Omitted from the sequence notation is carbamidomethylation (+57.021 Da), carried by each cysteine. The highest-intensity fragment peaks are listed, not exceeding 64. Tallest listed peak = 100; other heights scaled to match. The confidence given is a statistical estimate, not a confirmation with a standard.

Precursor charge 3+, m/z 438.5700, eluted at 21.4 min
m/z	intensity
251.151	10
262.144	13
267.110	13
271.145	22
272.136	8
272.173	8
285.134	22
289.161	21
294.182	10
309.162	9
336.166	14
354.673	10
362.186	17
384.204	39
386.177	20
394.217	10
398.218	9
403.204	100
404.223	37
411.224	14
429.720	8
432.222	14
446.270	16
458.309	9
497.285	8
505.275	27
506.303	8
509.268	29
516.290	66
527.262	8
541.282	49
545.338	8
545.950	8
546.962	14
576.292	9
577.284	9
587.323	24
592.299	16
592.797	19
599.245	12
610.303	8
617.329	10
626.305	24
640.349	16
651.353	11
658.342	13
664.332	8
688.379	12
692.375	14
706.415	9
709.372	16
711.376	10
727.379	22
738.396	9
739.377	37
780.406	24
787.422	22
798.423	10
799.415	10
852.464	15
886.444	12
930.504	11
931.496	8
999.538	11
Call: VFHIETALNNR (almost certain)
Mods: none | Elemental formula: C58H92N18O17 | Explained intensity: 37%
Annotated peaks: y3 at 403.204; y4 at 516.290; b3 at 384.204; b7-H2O at 780.406; y5 at 587.323; b6 at 727.379; y2 at 289.161; y3-NH3 at 386.177; b6-H2O at 709.372; y6 at 688.379; y8 at 930.504; y7-H2O at 799.415; b7 at 798.423; int FHI at 398.218; b4 at 497.285; int FHIE at 527.262; y2-NH3 at 272.136

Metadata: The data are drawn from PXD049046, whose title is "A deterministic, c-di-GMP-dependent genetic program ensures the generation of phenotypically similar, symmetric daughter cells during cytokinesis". The sample was sourced from Myxococcus xanthus. The sample: material: cells; treatment: biotin 100 µM and cephalexin 35 µg/ml; time: 4 h; medium: 1% CTT liquid medium; extract: streptavidin enrichment of biotinylated proteins, on-bead tryptic digest. Proteins were subjected to digestion with trypsin. Setup: Orbitrap Exploris 480, HCD.